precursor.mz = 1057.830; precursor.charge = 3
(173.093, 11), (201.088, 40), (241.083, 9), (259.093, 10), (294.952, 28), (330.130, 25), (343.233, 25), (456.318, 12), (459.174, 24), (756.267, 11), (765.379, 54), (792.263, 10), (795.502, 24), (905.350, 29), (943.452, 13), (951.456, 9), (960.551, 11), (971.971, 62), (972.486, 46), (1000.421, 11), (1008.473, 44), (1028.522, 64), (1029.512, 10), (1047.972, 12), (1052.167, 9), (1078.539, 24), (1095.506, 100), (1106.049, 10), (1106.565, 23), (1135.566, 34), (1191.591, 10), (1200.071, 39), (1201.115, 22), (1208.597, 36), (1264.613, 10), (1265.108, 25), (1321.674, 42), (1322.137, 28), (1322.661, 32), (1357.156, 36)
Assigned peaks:
y3 +PVK 343.233
y4 +L 456.318
y7 +PIE 795.502
y17++ 971.971
y18++ +L 1028.522
y20++ +DV 1135.566
y21++ +E 1200.071
y22++ +E 1264.613
y24++ +AN 1357.156
b2 +AE 201.088
b3 +E 330.130
b4 +E 459.174
y21-NH3++ 1191.591
b7-NH3 756.267
a2 173.093
parent-NH3+++ 1052.167
int EE-H2O 241.083
int EE 259.093
y22++ isotope 1265.108
Matches:
1. AEEEANEEDVLGDETEEEETKPIELPVK [very likely, 90%]
Elemental formula: C133H211N31O58
Calculated mass: 3170.4514 Da
Matched intensity: 45%
Backbone bonds with an ion: 11 of 27
Source protein: SAP domain-containing ribonucleoprotein (SARNP, P82979)
Location: 46-73
Order not fixed by the main ion series: A1-E2, A5-N6, D9-V10, G12-K21, P22-E24, P26-K28

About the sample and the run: The sample comes from Homo sapiens. Fragmentation technique: HCD.